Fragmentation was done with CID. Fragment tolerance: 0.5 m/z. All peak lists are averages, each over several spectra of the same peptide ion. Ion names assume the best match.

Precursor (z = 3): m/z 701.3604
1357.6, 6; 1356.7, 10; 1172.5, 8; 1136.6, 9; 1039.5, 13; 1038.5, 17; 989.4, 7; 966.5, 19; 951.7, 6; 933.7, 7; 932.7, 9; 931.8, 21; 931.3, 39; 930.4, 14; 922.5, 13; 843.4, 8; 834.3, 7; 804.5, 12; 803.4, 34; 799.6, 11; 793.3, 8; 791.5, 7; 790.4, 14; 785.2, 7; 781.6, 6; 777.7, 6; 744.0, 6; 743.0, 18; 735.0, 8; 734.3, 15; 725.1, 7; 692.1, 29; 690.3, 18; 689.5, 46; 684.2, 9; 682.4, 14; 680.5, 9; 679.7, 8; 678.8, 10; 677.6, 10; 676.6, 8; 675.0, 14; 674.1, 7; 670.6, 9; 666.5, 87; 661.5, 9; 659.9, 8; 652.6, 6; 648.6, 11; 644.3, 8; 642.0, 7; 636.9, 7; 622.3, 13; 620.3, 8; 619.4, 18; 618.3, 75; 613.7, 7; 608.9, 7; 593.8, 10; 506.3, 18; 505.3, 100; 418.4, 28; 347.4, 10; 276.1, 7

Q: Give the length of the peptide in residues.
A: Length: 20 residues.

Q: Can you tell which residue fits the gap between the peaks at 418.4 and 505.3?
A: Spacing 86.9 -> serine (S), residue mass 87.0.

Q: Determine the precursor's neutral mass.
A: The value is 2101.059 Da, the product of (m/z − 1.00728) and 3.

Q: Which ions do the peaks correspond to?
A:
y2 276.1
y3 347.4
y4 418.4
y5 505.3
y6 618.3
y7 689.5
y8 803.4
y9 966.5
y18^2 931.3
b10 989.4
b11 1136.6
b14^2 743.0
b15^2 799.6
b16^2 843.4
b15-H2O^2 790.4
y5 M+1 506.3
y6 M+1 619.4
y8 M+1 804.5

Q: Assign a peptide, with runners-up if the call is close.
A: IKPSSFGNASFYNAISAATR, probability 0.99

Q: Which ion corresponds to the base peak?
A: At m/z 505.3 the ion is y5, which denotes the last 5 residues (SAATR), charge 1+.

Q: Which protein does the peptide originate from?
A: Putative alpha,alpha-trehalose-phosphate synthase [UDP-forming] 106 kDa subunit (SPAC2E11.16c, O14081), residues 202 to 221.